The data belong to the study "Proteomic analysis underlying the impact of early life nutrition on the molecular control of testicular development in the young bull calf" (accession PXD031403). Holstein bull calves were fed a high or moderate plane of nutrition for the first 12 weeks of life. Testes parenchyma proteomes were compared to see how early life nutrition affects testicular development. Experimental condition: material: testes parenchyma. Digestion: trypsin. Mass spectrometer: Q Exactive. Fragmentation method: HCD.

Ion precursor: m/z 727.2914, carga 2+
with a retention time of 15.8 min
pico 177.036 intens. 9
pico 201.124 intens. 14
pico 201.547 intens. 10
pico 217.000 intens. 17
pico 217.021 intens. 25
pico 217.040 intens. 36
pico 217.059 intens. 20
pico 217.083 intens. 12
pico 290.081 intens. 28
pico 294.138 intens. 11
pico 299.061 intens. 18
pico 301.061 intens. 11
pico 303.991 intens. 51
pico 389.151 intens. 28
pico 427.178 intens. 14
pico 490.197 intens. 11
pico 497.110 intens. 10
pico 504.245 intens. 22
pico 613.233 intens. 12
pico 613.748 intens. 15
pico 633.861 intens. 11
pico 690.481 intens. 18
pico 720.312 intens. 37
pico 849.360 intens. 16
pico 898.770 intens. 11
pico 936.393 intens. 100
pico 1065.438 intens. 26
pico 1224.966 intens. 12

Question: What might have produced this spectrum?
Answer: {"LDC(+57.02)ESESEDQNK": 0.99}

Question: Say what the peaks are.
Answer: y8 (936.393), y6 (720.312), internal-C(+57.02)E (290.081), b3 (389.151), y9 (1065.438), y4 (504.245), y7 (849.360), a2 (201.124), y10^2 (613.233), internal-ES (217.083)

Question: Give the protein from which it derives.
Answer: Transport and Golgi organization protein 1 homolog (MIA3, Q0VC16), residues 1412 to 1423.

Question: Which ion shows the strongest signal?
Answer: The peak at m/z 936.393 is y8: the last 8 residues (SESEDQNK), charge 1+.

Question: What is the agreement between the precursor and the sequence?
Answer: The computed m/z is 727.2910; the error is therefore +0.5 ppm.